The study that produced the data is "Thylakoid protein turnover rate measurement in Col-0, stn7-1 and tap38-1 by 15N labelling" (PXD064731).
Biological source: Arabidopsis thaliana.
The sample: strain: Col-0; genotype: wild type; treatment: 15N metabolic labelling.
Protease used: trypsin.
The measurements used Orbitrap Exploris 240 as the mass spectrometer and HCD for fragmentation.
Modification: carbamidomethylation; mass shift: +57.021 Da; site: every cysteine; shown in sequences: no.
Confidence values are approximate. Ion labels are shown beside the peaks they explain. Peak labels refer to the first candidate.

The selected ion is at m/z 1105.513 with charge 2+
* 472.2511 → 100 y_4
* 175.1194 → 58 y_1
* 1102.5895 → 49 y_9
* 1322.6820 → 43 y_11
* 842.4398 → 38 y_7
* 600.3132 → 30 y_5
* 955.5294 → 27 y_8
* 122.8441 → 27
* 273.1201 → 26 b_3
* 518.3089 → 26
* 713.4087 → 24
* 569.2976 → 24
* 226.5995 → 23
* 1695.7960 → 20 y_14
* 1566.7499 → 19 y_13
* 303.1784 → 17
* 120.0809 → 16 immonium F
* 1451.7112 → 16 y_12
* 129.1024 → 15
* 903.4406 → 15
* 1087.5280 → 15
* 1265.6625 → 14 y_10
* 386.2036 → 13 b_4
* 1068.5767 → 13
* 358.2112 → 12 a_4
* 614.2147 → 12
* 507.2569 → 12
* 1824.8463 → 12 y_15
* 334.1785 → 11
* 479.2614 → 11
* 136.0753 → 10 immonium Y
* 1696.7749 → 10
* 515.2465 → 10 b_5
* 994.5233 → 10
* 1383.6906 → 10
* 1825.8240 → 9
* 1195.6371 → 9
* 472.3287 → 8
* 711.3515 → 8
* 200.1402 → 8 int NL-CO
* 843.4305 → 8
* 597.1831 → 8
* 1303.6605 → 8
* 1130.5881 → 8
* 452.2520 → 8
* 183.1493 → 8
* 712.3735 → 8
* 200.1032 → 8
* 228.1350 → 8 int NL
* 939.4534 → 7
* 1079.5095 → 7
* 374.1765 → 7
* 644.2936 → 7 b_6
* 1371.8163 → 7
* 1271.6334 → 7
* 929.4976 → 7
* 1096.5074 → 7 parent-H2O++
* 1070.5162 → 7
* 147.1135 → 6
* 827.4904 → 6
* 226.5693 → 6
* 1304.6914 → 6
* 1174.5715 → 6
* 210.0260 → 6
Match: ASNLEEDEGYFLELQPAER
ID confidence: 0.99
PTMs: none
Molecular formula: C96H144N24O36
Monoisotopic mass: 2209.0175 Da
Matched intensity: 54%
Bond coverage: 13 of 18
Observed mass: 2209.011 Da